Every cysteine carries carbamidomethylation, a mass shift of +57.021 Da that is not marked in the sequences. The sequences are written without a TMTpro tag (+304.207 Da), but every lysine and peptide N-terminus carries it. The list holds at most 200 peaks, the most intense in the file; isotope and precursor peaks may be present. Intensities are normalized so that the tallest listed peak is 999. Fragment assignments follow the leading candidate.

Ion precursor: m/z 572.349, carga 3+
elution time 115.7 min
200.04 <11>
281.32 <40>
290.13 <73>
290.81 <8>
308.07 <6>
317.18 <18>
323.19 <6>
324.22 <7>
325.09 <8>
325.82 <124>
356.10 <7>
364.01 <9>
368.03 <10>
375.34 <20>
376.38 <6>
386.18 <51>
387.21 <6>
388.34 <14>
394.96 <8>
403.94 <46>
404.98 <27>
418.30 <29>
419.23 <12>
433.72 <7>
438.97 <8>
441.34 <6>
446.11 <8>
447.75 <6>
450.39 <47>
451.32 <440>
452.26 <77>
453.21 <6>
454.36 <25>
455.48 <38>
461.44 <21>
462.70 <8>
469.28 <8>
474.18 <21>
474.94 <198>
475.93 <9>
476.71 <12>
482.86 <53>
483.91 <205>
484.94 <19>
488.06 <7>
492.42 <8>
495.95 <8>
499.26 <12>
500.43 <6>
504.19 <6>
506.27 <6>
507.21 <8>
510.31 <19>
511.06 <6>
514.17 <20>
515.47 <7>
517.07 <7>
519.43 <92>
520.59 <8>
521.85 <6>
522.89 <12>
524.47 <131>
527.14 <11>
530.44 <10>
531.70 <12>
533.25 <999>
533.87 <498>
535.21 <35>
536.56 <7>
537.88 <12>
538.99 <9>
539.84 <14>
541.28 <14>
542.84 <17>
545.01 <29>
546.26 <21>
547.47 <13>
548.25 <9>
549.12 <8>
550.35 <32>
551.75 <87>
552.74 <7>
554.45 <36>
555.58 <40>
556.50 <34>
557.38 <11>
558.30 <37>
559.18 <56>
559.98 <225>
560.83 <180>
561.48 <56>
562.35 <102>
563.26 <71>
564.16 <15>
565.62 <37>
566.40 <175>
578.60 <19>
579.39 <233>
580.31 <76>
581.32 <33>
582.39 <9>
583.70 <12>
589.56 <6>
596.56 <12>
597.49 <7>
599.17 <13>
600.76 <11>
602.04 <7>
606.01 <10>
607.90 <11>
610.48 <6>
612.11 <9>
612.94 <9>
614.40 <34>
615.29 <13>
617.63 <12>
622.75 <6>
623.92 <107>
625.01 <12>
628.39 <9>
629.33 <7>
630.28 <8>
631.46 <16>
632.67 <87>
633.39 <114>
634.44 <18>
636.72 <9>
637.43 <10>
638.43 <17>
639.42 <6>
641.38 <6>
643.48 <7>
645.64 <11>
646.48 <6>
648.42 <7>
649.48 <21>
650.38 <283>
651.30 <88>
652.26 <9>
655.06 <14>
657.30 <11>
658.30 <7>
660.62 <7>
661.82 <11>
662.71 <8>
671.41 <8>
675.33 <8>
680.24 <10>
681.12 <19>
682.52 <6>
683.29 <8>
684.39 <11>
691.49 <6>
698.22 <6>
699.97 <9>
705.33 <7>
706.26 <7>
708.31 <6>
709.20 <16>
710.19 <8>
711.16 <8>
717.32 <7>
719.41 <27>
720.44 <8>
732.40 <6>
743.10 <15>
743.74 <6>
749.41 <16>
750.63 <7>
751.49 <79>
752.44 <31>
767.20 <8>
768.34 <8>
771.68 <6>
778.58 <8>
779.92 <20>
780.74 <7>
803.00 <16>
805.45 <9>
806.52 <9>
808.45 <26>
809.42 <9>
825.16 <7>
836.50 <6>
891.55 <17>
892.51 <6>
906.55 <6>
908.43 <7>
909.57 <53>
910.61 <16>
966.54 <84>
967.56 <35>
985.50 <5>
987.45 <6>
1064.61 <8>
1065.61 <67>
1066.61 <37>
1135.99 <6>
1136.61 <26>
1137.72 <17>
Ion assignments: 325.82 is y3^2+, 375.34 is y4^2+, 403.94 is y5^2+, 418.30 is b1, 419.23 is b1 iso1, 451.32 is y1, 452.26 is y1 iso1, 454.36 is y6^2+, 474.94 is b7-18^2+, 482.86 is y7^2+, 483.91 is b7^2+, 524.47 is b8-18^2+, 533.25 is b8^2+, 559.98 is b9-18^2+, 562.35 is y2-17, 566.40 is parent-18^3+, 579.39 is y2, 580.31 is y2 iso1, 623.92 is b10-18^2+, 632.67 is b10^2+, 649.48 is y10^2+, 650.38 is y3, 651.30 is y3 iso1, 751.49 is b4, 752.44 is b4 iso1, 808.45 is b5, 809.42 is b5 iso1, 909.57 is b6, 910.61 is b6 iso1, 966.54 is b7, 967.56 is b7 iso1, 1065.61 is b8, 1066.61 is b8 iso1, 1136.61 is b9, 1137.72 is b9 iso1
Peptide matches: {"LYGLGTGVAQK": 0.99}
Modified residues: only the fixed ones | Formula: C66[13C]14H133N15[15N]4O21 | Theoretical neutral mass: 1714.0275 Da | Explained intensity: 57% | Bonds covered: 8 of 10 | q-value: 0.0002 | Species: Homo sapiens | Measured neutral mass: 1714.025 Da | Order not fixed by the main ion series: Y2-L4

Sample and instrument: This one is from Homo sapiens. Proteolysis: trypsin. The peptide ions were fragmented by CID; the mass spectrometer was Orbitrap Fusion. Expect fragment mass errors of up to 0.5 m/z.